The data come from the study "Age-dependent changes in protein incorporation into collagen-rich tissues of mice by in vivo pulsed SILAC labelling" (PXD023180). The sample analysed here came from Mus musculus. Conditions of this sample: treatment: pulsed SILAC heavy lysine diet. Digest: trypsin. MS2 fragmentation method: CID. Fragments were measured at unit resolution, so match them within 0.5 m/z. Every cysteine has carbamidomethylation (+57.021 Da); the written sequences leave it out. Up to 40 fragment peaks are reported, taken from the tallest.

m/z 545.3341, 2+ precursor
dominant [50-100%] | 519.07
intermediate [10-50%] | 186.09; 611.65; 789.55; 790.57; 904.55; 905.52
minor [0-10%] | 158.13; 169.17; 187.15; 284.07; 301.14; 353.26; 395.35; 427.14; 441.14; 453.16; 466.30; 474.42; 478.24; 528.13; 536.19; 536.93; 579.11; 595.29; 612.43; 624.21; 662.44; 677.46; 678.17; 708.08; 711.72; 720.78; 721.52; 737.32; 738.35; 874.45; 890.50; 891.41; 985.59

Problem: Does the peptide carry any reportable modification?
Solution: Yep: a heavy SILAC label on K10.

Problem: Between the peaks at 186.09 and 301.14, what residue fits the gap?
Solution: The residue mass of aspartate (D) is 115.03, which matches the gap of 115.05.

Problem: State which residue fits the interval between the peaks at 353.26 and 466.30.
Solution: The residue mass of leucine or isoleucine (L/I) is 113.08, which matches the gap of 113.04.

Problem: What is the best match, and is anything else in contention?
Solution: NADPILISLK[+6.0201]
Confidence: 99%

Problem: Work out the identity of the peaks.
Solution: 353.26 (y3) | 466.30 (y4) | 789.55 (y7) | 395.35 (y7++) | 904.55 (y8) | 186.09 (b2) | 301.14 (b3) | 737.32 (b7) | 169.17 (b2-NH3) | 284.07 (b3-NH3) | 158.13 (a2) | 738.35 (b7 isotope) | 790.57 (y7 isotope) | 905.52 (y8 isotope)

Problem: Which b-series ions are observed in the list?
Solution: b2, b3 and b7.